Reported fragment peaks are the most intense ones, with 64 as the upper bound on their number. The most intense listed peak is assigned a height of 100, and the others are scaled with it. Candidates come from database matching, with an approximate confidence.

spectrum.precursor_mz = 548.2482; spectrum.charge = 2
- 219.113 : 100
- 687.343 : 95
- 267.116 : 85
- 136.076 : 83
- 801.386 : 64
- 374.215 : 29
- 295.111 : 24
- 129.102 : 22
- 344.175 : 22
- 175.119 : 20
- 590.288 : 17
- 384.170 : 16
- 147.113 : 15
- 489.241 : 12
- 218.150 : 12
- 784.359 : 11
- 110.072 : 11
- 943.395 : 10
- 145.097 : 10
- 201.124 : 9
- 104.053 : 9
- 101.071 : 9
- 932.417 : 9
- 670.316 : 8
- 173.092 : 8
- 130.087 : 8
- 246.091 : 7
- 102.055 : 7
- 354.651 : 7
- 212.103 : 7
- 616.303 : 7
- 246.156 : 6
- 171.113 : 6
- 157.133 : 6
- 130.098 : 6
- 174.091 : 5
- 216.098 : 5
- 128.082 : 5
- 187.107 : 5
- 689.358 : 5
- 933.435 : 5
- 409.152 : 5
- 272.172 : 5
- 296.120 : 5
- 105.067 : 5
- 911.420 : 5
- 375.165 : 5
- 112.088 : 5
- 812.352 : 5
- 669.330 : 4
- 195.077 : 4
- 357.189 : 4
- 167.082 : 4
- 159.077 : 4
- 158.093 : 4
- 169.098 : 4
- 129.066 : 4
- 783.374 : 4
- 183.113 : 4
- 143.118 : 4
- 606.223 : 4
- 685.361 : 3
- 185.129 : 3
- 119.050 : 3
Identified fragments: 175.119 (y1); 246.156 (y2); 374.215 (y3); 489.241 (y4); 590.288 (y5); 687.343 (y6); 344.175 (y6²⁺); 801.386 (y7); 932.417 (y8); 295.111 (b2); 409.152 (b3); 158.093 (y1-NH3); 357.189 (y3-NH3); 669.330 (y6-H2O); 670.316 (y6-NH3); 783.374 (y7-H2O); 784.359 (y7-NH3); 267.116 (a2); 212.103 (int(NP)); 246.091 (int(MN)); 101.071 (Imm-Q); 104.053 (Imm-M); 112.088 (Imm-R-NH3); 136.076 (Imm-Y)
Peptide: YMNPTDQAR - confident, 99%
Modifications: none | Chemical formula: C45H70N14O16S | Explained intensity: 60% | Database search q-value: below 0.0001 | Source protein: EG:100G10.1 protein (EG:100G10.1, O76861) | Species: Drosophila melanogaster

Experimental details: Sample origin: Drosophila melanogaster. The digesting enzyme was trypsin. Precursors were fragmented using HCD; instrument: Q Exactive.